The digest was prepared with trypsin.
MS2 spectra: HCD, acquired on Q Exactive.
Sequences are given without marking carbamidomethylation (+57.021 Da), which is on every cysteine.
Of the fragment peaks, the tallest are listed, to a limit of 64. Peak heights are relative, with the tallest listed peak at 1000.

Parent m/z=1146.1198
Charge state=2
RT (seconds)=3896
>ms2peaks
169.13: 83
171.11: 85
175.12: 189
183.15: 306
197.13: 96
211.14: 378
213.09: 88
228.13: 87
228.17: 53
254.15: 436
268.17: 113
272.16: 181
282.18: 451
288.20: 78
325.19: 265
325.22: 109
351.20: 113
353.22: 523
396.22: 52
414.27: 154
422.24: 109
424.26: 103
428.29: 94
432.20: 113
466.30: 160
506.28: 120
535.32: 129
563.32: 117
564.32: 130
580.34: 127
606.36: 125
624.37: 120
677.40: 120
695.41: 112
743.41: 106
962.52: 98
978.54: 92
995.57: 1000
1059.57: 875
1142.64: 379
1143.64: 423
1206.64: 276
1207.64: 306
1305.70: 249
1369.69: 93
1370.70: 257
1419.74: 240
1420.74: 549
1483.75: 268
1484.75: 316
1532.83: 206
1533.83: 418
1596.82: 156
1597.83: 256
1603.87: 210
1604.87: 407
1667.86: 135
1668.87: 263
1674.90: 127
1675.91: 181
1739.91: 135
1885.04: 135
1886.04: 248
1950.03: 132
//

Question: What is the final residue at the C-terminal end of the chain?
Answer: Arginine, symbol R.

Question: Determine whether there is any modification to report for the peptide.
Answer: Yes. Modification entry: oxidation on M15.

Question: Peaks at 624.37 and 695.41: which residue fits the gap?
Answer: The peaks are 71.04 apart, matching alanine (A) with residue mass 71.04.

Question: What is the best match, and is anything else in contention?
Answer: {"GLTAPLAALNYFPPM[+15.9949]VISMIR": 0.95}

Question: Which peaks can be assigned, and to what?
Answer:
* 995.57 = y9-CH4SO
* 1059.57 = y9
* 353.22 = int(APLA)
* 282.18 = int(APL)
* 254.15 = b3-H2O
* 1143.64 = y10-CH4SO isotope
* 1142.64 = y10-CH4SO
* 1484.75 = y12 isotope
* 1207.64 = y10 isotope
* 1206.64 = y10
* 1483.75 = y12
* 325.19 = b4-H2O
* 1668.87 = y14 isotope
* 1597.83 = y13 isotope
* 1305.70 = y11-CH4SO
* 1886.04 = y17-CH4SO isotope
* 1419.74 = y12-CH4SO
* 1603.87 = y14-CH4SO
* 1532.83 = y13-CH4SO
* 175.12 = y1
* 1675.91 = y15-CH4SO isotope
* 272.16 = b3
* 466.30 = int(PLAAL)
* 1596.82 = y13
* 1667.86 = y14
* 1885.04 = y17-CH4SO
* 535.32 = b6-H2O
* 580.34 = int(PLAALN)
* 1674.90 = y15-CH4SO
* 606.36 = b7-H2O
* 624.37 = b7
* 506.28 = y4
* 677.40 = b8-H2O
* 695.41 = b8
* 422.24 = b5-H2O
* 962.52 = y8
* 1369.69 = y11
* 171.11 = b2
* 288.20 = y2